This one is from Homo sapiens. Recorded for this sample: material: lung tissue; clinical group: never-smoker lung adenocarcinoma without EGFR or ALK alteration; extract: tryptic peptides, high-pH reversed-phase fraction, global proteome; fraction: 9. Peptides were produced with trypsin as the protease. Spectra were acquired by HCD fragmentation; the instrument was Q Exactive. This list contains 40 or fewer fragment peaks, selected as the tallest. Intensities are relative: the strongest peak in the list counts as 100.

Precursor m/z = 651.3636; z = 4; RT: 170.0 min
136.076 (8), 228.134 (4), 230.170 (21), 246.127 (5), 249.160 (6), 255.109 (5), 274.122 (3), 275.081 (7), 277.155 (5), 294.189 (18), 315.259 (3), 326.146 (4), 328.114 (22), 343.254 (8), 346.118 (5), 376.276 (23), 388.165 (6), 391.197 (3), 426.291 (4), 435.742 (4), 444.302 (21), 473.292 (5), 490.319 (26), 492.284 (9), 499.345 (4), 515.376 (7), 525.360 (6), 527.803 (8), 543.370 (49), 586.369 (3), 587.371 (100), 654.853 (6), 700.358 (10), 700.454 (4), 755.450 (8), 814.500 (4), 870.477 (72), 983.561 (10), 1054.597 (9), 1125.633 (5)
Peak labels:
  376.276 y1 +K(+229.16)
  490.319 y2 +N
  587.371 y3 +P
  294.189 y3 2+
  700.454 y4 +I
  814.500 y5 +N
  343.254 b1 +(+229.16)-L
  444.302 b2 +T
  543.370 b3 +V
  755.450 b5 +PD
  870.477 b6 +D
  983.561 b7 +I
  1054.597 b8 +A
  1125.633 b9 +A
  473.292 y2-NH3
  426.291 b2-H2O
  525.360 b3-H2O
  315.259 a1
  515.376 a3
  228.134 internal LN
  246.127 internal C(+57.02)I-CO
  249.160 internal IY-CO
  274.122 internal C(+57.02)I
  275.081 internal NC(+57.02)
  277.155 internal IY
  328.114 internal PDD
  346.118 internal ANC(+57.02)
  388.165 internal NC(+57.02)I
  391.197 internal YLN
  136.076 immonium Y
  230.170 cleaved tag
Peptide candidates:
1. (+229.16)-LTVPDDIAANC(+57.02)IYLNIPNK(+229.16) 0.99
Formula: C111[13C]8H194N26[15N]2O34S
Backbone bonds with an ion: 13 of 18
Source protein: N(G),N(G)-dimethylarginine dimethylaminohydrolase 1 (DDAH1, O94760)
Residues: 212-230
Taxon: Homo sapiens
Observed mass: 2601.425 Da